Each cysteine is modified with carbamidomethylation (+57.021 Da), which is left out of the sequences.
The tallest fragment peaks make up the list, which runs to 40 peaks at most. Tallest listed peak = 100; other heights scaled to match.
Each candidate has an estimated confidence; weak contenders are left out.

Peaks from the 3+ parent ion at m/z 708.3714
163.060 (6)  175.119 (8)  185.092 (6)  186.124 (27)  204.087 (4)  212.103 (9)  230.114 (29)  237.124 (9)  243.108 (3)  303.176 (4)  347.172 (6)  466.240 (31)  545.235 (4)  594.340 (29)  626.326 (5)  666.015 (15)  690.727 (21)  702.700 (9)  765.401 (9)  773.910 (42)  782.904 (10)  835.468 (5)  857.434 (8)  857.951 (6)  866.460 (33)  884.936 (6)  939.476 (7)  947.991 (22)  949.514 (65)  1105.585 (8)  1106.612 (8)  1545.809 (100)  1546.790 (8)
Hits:
1) GATYGKPTNQGVNQLKYQR - 0.90
Chemical formula: C92H147N29O29; Monoisotopic mass: 2122.0919 Da; Mass error: +0.2 ppm; Explained intensity: 58%; Cleavages seen: 8 of 18; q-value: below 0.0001; Order not fixed by the main ion series: G1-T3, Y4-K6, P7-V12, Q14-L15
What each peak is:
175.12,y(1)
186.12,internal GK
212.10,b(3)-H2O
230.11,b(3)
243.11,internal NQ
303.18,y(2)
466.24,y(3)
594.34,y(4)
702.70,parent-NH3+++
765.40,b(15)++
835.47,y(6)
949.51,y(7)
1545.81,y(13)

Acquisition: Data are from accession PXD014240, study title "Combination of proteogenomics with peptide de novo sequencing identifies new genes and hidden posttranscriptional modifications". In terms of species, the sample is from Sordaria macrospora. Recorded for this sample: strain: R19027 (wild type); genotype: wild type; genome: PRJNA391581; material: mycelium; time: 7 days; medium: BMM liquid medium; method: trypsin digestion, pH 8. Digestion enzyme: trypsin.